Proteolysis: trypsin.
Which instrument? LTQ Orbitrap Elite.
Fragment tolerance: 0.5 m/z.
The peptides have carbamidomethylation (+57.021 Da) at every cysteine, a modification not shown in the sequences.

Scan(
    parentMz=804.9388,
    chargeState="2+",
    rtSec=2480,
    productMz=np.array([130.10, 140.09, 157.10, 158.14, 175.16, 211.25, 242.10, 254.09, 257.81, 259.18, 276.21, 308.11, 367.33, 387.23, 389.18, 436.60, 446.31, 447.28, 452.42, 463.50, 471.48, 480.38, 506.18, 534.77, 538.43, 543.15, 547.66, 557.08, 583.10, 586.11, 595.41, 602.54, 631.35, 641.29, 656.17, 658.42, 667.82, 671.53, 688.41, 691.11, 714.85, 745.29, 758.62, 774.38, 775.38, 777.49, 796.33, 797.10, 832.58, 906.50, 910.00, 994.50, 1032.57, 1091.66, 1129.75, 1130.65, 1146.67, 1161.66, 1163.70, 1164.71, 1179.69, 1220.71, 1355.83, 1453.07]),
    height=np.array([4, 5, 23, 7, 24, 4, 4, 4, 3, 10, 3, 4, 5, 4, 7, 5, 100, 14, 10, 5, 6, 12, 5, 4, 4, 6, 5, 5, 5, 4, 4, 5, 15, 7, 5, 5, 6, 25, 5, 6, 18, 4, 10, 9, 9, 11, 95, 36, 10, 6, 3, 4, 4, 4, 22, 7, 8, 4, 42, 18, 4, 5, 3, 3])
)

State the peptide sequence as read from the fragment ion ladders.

Precursor m/z 804.9388 at 2+ works out to 1607.863 Da neutral mass.

From the C-terminus, the y series, with water plus one proton (19.018) as its origin:
y1 175.16: +156.14 = R
y2 276.21: +101.05 = T
y4 446.31: +170.10 = maybe A + V, or G + L/I; order not shown
y6 658.42: +212.11 = maybe D + P, or L/I + V; order not shown
y7 745.29: +86.87 = S
y8 832.58: +87.29 = S
y10 1032.57: +199.99 = maybe A + E, or L/I + S, or T + V; order not shown
y11 1129.75: +97.18 = P
y13 1355.83: +226.08 = maybe E + P, or L/I + L/I; order not shown
Last y ion to whole peptide (MH+): 253.04 = maybe P + R; order not shown

In the b series, reading runs from the N-terminus and begins at a proton (1.007):
b2 254.09: +253.08 = maybe P + R; order not shown
b3 367.33: +113.24 = L/I
b4 480.38: +113.05 = L/I
b 777.49: +297.11 = maybe C(+57.02) + H; order not shown
b 1163.70: +386.21 = a gap (residues unknown)
b 1220.71: +57.01 = G
(MH+ - H2O) less the final b ion: 370.15 = a gap (residues unknown)

b 1220.71 plus y 276.21 differs from the neutral mass plus two protons by 112.96 = L/I

The steps fix {253.08}LLP{199.99}SS{212.11}GLTR, where a mass stands for residues that they leave open. Each L may be isoleucine.

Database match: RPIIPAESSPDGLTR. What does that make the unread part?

RP weighs 253.154, for the gap of 253.08.
AE weighs 200.080, for the gap of 199.99.
PD weighs 212.080, for the gap of 212.11.
Peptide mass: 1607.863 Da (calculated).

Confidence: high, 99%
Assigned peaks:
157.10,y1-H2O
175.16,y1
254.09,b2
259.18,y2-NH3
276.21,y2
367.33,b3
446.31,y4
447.28,y4 isotope
452.42,a4
480.38,b4
631.35,b6-NH3
641.29,y6-NH3
658.42,y6
745.29,y7
777.49,b7
796.33,p-H2O++
832.58,y8
1032.57,y10
1129.75,y11
1130.65,y11 isotope
1146.67,b11-NH3
1163.70,b11
1164.71,b11 isotope
1220.71,b12
1355.83,y13